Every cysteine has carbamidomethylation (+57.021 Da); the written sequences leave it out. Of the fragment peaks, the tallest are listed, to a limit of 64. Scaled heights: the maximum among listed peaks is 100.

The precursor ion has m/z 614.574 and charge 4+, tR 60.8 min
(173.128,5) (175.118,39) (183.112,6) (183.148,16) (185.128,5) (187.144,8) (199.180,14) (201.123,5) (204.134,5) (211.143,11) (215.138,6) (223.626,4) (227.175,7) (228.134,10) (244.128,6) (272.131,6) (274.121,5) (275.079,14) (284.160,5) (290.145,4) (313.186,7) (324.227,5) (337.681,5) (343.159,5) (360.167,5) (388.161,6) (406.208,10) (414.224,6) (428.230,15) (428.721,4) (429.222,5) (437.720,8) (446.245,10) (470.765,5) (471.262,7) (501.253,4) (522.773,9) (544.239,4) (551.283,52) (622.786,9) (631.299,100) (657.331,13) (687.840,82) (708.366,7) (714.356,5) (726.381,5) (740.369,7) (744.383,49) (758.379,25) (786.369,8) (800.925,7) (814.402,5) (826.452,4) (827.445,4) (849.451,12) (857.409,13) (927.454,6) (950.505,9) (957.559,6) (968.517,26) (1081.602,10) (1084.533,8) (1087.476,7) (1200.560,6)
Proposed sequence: LNDKWTPIILCGGLAEIDRDR, 99%
Mods: only the fixed ones
Chemical formula: C107H175N31O33S
Monoisotopic mass: 2454.2689 Da
Bond coverage: 15 of 20
From protein: ATP synthase epsilon chain, chloroplastic (atpE, A0T0D1)
Protein positions: 53-73
Taxon: Phaeodactylum tricornutum
Precursor neutral mass: 2454.267 Da
Identified fragments:
(173.128,5)(?) (175.118,39)(y1) (183.112,6)(?) (183.148,16)(int. PI-CO) (185.128,5)(int. LA) (187.144,8)(?) (199.180,14)(int. II-CO) (201.123,5)(?) (204.134,5)(?) (211.143,11)(int. PI) (215.138,6)(?) (223.626,4)(y3 2+) (227.175,7)(int. II) (228.134,10)(b2) (244.128,6)(int. DK) (272.131,6)(y2-H2O) (274.121,5)(int. LC) (275.079,14)(int. CGG) (284.160,5)(?) (290.145,4)(y2) (313.186,7)(?) (324.227,5)(int. PII) (337.681,5)(y5 2+) (343.159,5)(b3) (360.167,5)(?) (388.161,6)(int. LCGG) (406.208,10)(?) (414.224,6)(?) (428.230,15)(?) (428.721,4)(?) (429.222,5)(y3-NH3) (437.720,8)(y7 2+) (446.245,10)(y3) (470.765,5)(?) (471.262,7)(?) (501.253,4)(?) (522.773,9)(y9 2+) (544.239,4)(?) (551.283,52)(y10 2+) (622.786,9)(y11-NH3 2+) (631.299,100)(y11 2+) (657.331,13)(b5) (687.840,82)(y12 2+) (708.366,7)(?) (714.356,5)(?) (726.381,5)(?) (740.369,7)(b6-H2O) (744.383,49)(y13 2+) (758.379,25)(b6) (786.369,8)(y6-NH3) (800.925,7)(y14 2+) (814.402,5)(?) (826.452,4)(?) (827.445,4)(?) (849.451,12)(y15 2+) (857.409,13)(y7-NH3) (927.454,6)(?) (950.505,9)(b8-H2O) (957.559,6)(?) (968.517,26)(b8) (1081.602,10)(b9) (1084.533,8)(y10-NH3) (1087.476,7)(?) (1200.560,6)(?)

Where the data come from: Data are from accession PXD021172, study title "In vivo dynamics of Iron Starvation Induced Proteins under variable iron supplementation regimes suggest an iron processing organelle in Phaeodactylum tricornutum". This sample is of Phaeodactylum tricornutum origin. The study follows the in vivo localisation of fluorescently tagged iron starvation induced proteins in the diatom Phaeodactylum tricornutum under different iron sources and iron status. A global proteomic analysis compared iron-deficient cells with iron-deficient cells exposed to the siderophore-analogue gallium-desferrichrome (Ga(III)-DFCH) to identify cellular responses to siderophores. The sample: material: cells. Protease: trypsin. Spectra were acquired on Q Exactive Plus.